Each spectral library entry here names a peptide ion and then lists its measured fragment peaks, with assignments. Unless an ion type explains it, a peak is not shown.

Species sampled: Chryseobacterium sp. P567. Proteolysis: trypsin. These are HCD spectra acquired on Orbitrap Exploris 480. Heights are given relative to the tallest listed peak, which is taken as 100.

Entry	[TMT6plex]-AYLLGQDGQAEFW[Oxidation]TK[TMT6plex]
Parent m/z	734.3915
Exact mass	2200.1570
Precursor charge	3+
(690.439, 100.0) (b(4))
(661.386, 88.9) (y(3)-H2O)
(331.197, 81.0) (y(3)-H2O^2)
(577.354, 81.0) (b(3))
(477.323, 60.4) (y(2))
(376.276, 53.2) (y(1))
(230.170, 44.4) (tag ion)
(120.081, 41.8) (imm F)
(747.459, 36.8) (b(5))
(826.464, 32.0) (y(4))
(464.270, 30.7) (b(2))
(875.517, 30.5) (b(6))
(990.545, 26.0) (b(7))
(679.397, 23.8) (y(3))
(186.087, 23.5) (int. GQ)
(301.114, 22.6) (int. GQD)
(955.508, 19.4) (y(5))
(1047.565, 16.2) (b(8))
(1026.545, 12.5) (y(6))
(1175.622, 11.4) (b(9))
(136.075, 11.2) (imm Y)
(201.087, 10.6) (int. AE)
(1375.703, 10.1) (b(11))
(301.207, 9.9) (b(1))
(549.358, 8.6) (a(3))
(808.453, 8.4) (y(4)-H2O)
(173.055, 7.9) (int. DG)
(1246.663, 7.5) (b(10))
(847.526, 6.2) (a(6))
(358.135, 6.1) (int. GQDG)
(244.092, 5.5) (int. QD)
(937.499, 5.3) (y(5)-H2O)
(436.276, 4.9) (a(2))
Estimated confidence: 90%

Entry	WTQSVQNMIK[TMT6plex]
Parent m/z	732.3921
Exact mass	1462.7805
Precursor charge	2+
(376.276, 100.0) (y(1))
(862.501, 63.4) (y(5))
(489.360, 62.2) (y(2))
(734.443, 59.2) (y(4))
(159.092, 46.6) (imm W)
(620.400, 40.7) (y(3))
(1048.601, 35.2) (y(7))
(230.170, 34.4) (tag ion)
(845.475, 29.8) (y(5)-NH3)
(961.570, 24.8) (y(6))
(485.214, 13.2) (b(4)-H2O)
(288.134, 12.7) (b(2))
(230.113, 12.4) (int. TQ)
(198.087, 11.7) (int. QS-H2O)
(398.178, 10.8) (b(3)-H2O)
(299.135, 9.9) (int. TQS-H2O)
(1176.660, 9.3) (y(8))
(297.156, 9.2) (int. QSV-H2O)
(216.098, 8.0) (int. QS)
(243.109, 7.8) (int. QN)
(579.829, 7.4) (y(8)-H2O^2)
(717.417, 7.2) (y(4)-NH3)
(270.124, 7.0) (b(2)-H2O)
(315.166, 6.8) (int. QSV)
(260.139, 6.6) (a(2))
(317.145, 6.5) (int. TQS)
(1031.575, 5.5) (y(7)-NH3)
(1159.637, 5.3) (y(8)-NH3)
(374.149, 4.6) (int. QNM)
(503.224, 4.6) (b(4))
(399.163, 4.4) (b(3)-NH3)
(416.190, 4.2) (b(3))
(228.134, 4.1) (int. VQ)
(486.197, 3.9) (b(4)-NH3)
(584.283, 3.4) (b(5)-H2O)
(1277.705, 3.0) (y(9))
Estimated confidence: 90%